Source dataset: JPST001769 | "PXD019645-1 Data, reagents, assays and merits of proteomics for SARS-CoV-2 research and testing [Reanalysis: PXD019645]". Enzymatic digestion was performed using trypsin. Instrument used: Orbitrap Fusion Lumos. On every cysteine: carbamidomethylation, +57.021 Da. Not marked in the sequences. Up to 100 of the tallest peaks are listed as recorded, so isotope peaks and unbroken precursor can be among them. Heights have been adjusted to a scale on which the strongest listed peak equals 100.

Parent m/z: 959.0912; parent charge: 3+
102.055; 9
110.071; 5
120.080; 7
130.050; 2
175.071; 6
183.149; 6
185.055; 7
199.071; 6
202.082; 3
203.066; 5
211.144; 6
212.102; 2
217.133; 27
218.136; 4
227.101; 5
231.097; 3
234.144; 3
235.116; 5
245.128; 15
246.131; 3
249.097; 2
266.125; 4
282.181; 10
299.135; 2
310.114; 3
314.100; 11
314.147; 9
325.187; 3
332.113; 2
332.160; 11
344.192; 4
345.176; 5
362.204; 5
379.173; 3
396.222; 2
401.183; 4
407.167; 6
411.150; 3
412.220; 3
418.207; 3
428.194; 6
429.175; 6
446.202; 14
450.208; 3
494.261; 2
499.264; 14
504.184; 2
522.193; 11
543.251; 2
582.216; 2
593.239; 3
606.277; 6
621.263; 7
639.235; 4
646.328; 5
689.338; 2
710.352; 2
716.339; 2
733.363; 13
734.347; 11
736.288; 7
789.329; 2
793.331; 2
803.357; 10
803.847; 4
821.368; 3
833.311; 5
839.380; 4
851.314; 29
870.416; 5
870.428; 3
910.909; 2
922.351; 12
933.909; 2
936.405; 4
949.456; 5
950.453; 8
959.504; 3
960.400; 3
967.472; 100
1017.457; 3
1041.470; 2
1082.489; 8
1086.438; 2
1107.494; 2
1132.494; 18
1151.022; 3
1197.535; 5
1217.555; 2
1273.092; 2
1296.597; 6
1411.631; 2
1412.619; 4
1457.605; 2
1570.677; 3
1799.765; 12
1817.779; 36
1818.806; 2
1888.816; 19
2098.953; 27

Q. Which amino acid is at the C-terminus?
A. Lysine, symbol K.

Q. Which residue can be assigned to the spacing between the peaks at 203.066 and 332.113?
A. The peaks are 129.047 apart, matching glutamate (E) with residue mass 129.043.

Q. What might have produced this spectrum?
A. DSEPFSNPLAPDGHDVDDPHSFHQSK (prob. 0.99)

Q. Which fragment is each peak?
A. y8 = 967.47 | y16 = 1817.78 | internal-PF-28 = 217.13 | y19 = 2098.95 | y17 = 1888.82 | internal-PF = 245.13 | internal-PFSN = 446.20 | y4 = 499.26 | y6 = 733.36 | y16-18 = 1799.77 | internal-PFS = 332.16 | b3-18 = 314.10 | internal-PDGHD = 522.19 | y14^2+ = 803.36 | internal-PLA = 282.18 | internal-PFS-18 = 314.15 | Imm-E = 102.06 | y9 = 1082.49 | y8-17 = 950.45 | Imm-F = 120.08 | b2-18 = 185.06 | internal-PDGHDV = 621.26 | y11 = 1296.60 | internal-PL = 211.14 | a2 = 175.07 | internal-PHSFH = 606.28 | internal-PL-28 = 183.15 | internal-PDGH = 407.17 | y10 = 1197.54 | b2 = 203.07 | y8-18 = 949.46 | y5 = 646.33 | y7 = 870.42 | y3-17 = 345.18 | Imm-H = 110.07 | y3 = 362.20 | internal-EP = 227.10 | internal-PH = 235.12 | internal-PF-28 iso1 = 218.14 | internal-HQ = 266.13 | y17-17^2+ = 936.41 | y3-18 = 344.19 | internal-DGH = 310.11 | internal-NPL = 325.19 | b4-18 = 411.15 | internal-PF iso1 = 246.13 | internal-SN = 202.08 | internal-SNPL = 412.22 | y2 = 234.14 | internal-PLAPD = 494.26 | internal-NPLA = 396.22 | b10-17 = 1041.47 | b3 = 332.11 | internal-SNP = 299.14 | y12 = 1411.63 | internal-PFSNP = 543.25 | y6-17 = 716.34 | internal-NP = 212.10

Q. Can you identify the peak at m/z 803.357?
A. m/z 803.357 corresponds to y14^2+, i.e. the last 14 residues (GHDVDDPHSFHQSK), charge 2+.

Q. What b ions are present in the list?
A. b2 and b3.